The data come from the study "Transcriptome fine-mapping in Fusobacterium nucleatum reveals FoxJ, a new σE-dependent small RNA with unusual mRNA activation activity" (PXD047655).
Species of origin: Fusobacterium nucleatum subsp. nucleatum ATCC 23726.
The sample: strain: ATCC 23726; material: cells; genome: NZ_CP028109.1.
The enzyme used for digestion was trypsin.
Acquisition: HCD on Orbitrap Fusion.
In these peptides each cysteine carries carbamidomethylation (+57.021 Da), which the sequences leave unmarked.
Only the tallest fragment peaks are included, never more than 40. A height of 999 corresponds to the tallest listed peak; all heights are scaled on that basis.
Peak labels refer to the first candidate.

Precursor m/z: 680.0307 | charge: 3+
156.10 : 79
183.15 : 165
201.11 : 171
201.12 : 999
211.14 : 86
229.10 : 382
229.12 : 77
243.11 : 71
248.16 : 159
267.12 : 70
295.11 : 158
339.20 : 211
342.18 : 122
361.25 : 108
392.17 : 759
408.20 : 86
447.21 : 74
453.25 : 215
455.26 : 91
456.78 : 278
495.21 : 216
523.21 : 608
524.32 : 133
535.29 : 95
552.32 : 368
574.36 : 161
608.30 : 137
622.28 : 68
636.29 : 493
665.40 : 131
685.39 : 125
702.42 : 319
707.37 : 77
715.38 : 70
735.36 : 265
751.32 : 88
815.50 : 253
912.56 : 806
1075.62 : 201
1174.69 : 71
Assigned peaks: [(183.15, "internal IP-CO"), (201.12, "a2"), (211.14, "internal IP"), (229.10, "internal PM"), (229.12, "b2"), (243.11, "internal QN"), (248.16, "y2"), (267.12, "internal MY-CO"), (295.11, "internal MY"), (339.20, "internal PLQ"), (342.18, "internal QNV"), (361.25, "y3"), (392.17, "internal PMY"), (408.20, "internal YMI"), (453.25, "internal PLQN"), (455.26, "internal LQNV"), (456.78, "y8 2+"), (523.21, "internal PMYM"), (552.32, "internal PLQNV"), (574.36, "y5"), (636.29, "internal PMYMI"), (665.40, "internal PLQNVI"), (685.39, "y6-NH3"), (702.42, "y6"), (735.36, "internal PMYMIV"), (751.32, "b6"), (815.50, "y7"), (912.56, "y8"), (1075.62, "y9"), (1174.69, "y10")]
Proposed peptide: DIPMYMIVYPLQNVITK
Chance of being right: 0.99
Mods: none
Formula: C95H152N20O25S2
Calculated mass: 2037.0679 Da
Mass error: +1.2 ppm
Share of listed intensity explained: 88%
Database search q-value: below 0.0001
Protein match: ABC transporter, substrate-binding protein, family 5 (oppA3, D5RBV3)
Location: 472-488
Neutral mass: 2037.070 Da
Order not fixed by the main ion series: D1-I2, P3-M6, N13-V14, T16-K17